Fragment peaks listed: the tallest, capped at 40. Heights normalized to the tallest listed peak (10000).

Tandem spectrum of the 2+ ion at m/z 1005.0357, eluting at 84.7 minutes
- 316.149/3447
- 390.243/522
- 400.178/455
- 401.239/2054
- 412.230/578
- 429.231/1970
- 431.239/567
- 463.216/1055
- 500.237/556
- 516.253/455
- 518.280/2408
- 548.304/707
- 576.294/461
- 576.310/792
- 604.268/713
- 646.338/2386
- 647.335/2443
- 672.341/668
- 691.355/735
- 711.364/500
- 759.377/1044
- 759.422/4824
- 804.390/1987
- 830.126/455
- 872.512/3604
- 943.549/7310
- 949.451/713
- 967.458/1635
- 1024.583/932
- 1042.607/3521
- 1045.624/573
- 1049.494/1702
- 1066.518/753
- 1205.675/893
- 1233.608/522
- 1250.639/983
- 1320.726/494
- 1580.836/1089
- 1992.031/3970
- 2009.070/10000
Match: SIDIFNNYVALLQEELK [99%]
Formula: C92H145N21O29
Monoisotopic mass: 2008.0517 Da
Precursor error: +2.6 ppm
Bond coverage: 10 of 16
From protein: Peptidyl-prolyl cis-trans isomerase (Fjoh_3911, A5FCZ3)
Position in protein: 64-80
Order taken from the database: S1-D3, E14-K17
Assignments:
- 316.149/3447 b3
- 390.243/522 unassigned
- 400.178/455 unassigned
- 401.239/2054 a4
- 412.230/578 unassigned
- 429.231/1970 b4
- 431.239/567 unassigned
- 463.216/1055 unassigned
- 500.237/556 int. LQEE
- 516.253/455 unassigned
- 518.280/2408 y4
- 548.304/707 a5
- 576.294/461 unassigned
- 576.310/792 b5
- 604.268/713 unassigned
- 646.338/2386 y5
- 647.335/2443 unassigned
- 672.341/668 b6-H2O
- 691.355/735 unassigned
- 711.364/500 unassigned
- 759.377/1044 unassigned
- 759.422/4824 y6
- 804.390/1987 b7
- 830.126/455 unassigned
- 872.512/3604 y7
- 943.549/7310 y8
- 949.451/713 b8-H2O
- 967.458/1635 b8
- 1024.583/932 y9-H2O
- 1042.607/3521 y9
- 1045.624/573 unassigned
- 1049.494/1702 b9-NH3
- 1066.518/753 b9
- 1205.675/893 y10
- 1233.608/522 b11-NH3
- 1250.639/983 b11
- 1320.726/494 unassigned
- 1580.836/1089 y13
- 1992.031/3970 unassigned
- 2009.070/10000 unassigned

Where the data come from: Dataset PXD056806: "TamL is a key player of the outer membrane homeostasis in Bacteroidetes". The sample was sourced from Flavobacterium johnsoniae. Experimental condition: medium: CYE medium. Enzymatic digestion was performed using trypsin. For these measurements the instrument was timsTOF Pro.